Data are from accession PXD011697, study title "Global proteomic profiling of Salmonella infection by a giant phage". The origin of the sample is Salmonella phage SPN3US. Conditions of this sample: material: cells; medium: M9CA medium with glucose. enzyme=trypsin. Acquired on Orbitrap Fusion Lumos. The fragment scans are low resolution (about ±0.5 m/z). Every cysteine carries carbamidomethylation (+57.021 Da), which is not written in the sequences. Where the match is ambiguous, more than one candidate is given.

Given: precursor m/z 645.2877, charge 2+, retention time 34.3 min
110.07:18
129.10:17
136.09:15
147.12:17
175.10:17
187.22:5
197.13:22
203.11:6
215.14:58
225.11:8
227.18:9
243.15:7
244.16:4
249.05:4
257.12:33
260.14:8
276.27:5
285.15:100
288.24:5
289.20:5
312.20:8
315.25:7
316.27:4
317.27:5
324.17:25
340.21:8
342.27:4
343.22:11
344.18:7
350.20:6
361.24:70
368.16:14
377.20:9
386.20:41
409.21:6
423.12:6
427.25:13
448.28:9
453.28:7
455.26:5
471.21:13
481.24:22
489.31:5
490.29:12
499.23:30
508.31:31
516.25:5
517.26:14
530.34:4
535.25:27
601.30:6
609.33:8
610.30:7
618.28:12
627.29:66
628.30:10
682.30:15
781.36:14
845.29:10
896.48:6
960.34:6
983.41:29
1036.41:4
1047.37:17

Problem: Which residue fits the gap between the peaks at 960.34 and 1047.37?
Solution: The gap comes to 87.03. The residue that fits is serine (S), residue mass 87.03.

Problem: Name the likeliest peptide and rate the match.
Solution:
- EISDYM[+15.9949]SATTR, probability 99%

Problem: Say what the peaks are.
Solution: y1 at 175.10; y2 at 276.27; y3 at 377.20; y4 at 448.28; y5 at 535.25; y6 at 682.30; y7 at 845.29; y7^2 at 423.12; y8 at 960.34; y9 at 1047.37; b2 at 243.15; y5-18 at 517.26; b2-18 at 225.11; b3-18 at 312.20; b4-18 at 427.25; a2 at 215.14; imm Y at 136.09

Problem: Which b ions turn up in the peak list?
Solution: b2.

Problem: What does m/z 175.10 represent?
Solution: The ion y1 gives the peak at m/z 175.10; it corresponds to the last residue (R), charge 1+.